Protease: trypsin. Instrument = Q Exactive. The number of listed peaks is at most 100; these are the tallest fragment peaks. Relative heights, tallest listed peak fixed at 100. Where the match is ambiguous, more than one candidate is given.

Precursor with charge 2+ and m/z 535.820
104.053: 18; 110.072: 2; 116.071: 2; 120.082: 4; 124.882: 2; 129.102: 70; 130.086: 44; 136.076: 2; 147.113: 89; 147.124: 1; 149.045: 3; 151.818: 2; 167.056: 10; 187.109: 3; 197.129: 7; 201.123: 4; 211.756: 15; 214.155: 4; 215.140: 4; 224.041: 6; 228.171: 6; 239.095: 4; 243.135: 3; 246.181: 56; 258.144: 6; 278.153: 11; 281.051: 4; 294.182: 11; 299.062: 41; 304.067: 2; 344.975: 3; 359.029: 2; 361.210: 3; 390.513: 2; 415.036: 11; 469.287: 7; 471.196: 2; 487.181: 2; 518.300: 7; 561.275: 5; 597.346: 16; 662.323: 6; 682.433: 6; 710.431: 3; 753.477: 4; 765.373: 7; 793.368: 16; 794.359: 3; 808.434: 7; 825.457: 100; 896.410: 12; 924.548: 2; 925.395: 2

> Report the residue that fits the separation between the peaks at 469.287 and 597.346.
The residue mass of glutamine (Q) is 128.059, which matches the gap of 128.059.

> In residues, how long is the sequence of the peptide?
9 residues.

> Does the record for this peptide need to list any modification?
No.

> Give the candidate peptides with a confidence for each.
  RLAQQIDVK (prob. 99%)

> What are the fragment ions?
129.102 [y1-H2O], 130.086 [y1-NH3], 147.113 [y1], 228.171 [y2-H2O], 246.181 [y2], 361.210 [y3], 469.287 [b4], 597.346 [b5], 682.433 [a6], 710.431 [b6], 808.434 [b7-NH3], 825.457 [b7]

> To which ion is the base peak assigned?
At m/z 825.457 the ion is b7, which denotes the first 7 residues (RLAQQID), charge 1+.

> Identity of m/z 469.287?
The identity of the m/z 469.287 peak is b4: the first 4 residues (RLAQ), charge 1+.

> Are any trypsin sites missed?
It contains 1, located after R1.